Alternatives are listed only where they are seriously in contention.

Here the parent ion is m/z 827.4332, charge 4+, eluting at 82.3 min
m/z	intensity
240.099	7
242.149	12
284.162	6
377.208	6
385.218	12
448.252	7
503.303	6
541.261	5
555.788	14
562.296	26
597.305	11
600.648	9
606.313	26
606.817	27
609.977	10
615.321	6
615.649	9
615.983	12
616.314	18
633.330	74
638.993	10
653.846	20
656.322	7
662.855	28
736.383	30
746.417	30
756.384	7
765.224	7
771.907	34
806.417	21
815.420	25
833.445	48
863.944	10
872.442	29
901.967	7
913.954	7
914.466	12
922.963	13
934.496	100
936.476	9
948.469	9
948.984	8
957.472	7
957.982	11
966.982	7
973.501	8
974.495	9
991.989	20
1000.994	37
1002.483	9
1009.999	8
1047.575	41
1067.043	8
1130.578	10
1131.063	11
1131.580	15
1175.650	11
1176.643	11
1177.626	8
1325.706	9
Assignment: RLDK[Acetyl]FAAEHTIFASNTSSLQITSIANATTR
Estimated probability: 0.99
Mods: acetylation on K4
Calculated monoisotopic mass: 3305.7004 Da
Precursor mass error: +1.0 ppm
Explained intensity: 79%
Cleavages seen: 20 of 29
Protein: Hydroxyacyl-coenzyme A dehydrogenase, mitochondrial (HADH, Q16836)
Residues: 133-162
Residues whose order the peaks leave open: R1-D3, K4-E8, T28-R30
Labelled peaks:
y9	934.496
y6	633.330
y8	833.445
y10	1047.575
b18-H2O(2+)	1000.994
b13(2+)	771.907
y7	746.417
b12(2+)	736.383
b15(2+)	872.442
b11(2+)	662.855
b10(2+) isotope	606.817
b10(2+)	606.313
y5	562.296
b14(2+)	815.420
b14-H2O(2+)	806.417
b11-H2O(2+)	653.846
y6-NH3	616.314
b9(2+)	555.788
b16(2+)	922.963
LQ internal	242.149
b16(3+) isotope	615.983
b16-NH3(2+)	914.466
b3	385.218
b17-NH3(2+)	957.982
y11	1175.650
b10-H2O(2+)	597.305
b15-NH3(2+)	863.944
b20(2+)	1130.578
b16(3+)	615.649
b8	973.501
b18(2+)	1009.999
b17-H2O(2+)	957.472
b16-H2O(2+)	913.954
y4	448.252
y6-H2O	615.321
y3	377.208

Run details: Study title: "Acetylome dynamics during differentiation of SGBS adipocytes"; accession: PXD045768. The sample is from Homo sapiens. The digest was prepared with trypsin. Instrument = Q Exactive HF.